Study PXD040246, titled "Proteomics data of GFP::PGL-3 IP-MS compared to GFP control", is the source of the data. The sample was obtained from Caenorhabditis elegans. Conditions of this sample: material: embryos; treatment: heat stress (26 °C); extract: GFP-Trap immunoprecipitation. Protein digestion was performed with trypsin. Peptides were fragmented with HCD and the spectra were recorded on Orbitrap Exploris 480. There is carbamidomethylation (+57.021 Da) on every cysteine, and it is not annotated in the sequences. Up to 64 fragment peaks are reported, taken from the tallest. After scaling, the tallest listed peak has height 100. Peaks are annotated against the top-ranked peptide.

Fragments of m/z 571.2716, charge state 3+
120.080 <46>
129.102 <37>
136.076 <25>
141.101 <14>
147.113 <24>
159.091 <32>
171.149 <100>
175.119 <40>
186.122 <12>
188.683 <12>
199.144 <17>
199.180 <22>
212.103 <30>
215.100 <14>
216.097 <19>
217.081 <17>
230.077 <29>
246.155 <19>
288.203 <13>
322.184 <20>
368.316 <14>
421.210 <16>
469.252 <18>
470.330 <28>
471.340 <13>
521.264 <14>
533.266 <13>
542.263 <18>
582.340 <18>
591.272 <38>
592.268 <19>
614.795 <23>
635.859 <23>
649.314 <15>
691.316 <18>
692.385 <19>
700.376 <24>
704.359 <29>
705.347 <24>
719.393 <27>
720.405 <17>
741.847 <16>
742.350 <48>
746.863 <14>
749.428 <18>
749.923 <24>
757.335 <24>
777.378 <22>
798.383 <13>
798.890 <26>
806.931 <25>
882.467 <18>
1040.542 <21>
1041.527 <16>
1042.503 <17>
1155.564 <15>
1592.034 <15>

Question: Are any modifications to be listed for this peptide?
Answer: No, there is none to report.

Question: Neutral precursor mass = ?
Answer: The m/z less the proton mass (1.00728), all multiplied by 3, is 1710.793 Da.

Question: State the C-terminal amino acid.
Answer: Arginine [R].

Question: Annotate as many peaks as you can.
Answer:
120.080 → imm F
136.076 → imm Y
171.149 → a2+
175.119 → y1+
199.144 → b2+
322.184 → y2+
469.252 → y3+
582.340 → y4+
691.316 → y11-NH3++
719.393 → y5+
757.335 → y12++
882.467 → y6+
1040.542 → y8+
1155.564 → y9+

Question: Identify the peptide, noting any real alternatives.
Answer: VVDENDGTYHLFFR
P(correct): 99%

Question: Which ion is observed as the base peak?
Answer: Peak m/z 171.149 -> a2+: the first 2 residues (VV), charge 1+, minus CO.

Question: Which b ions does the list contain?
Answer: b2.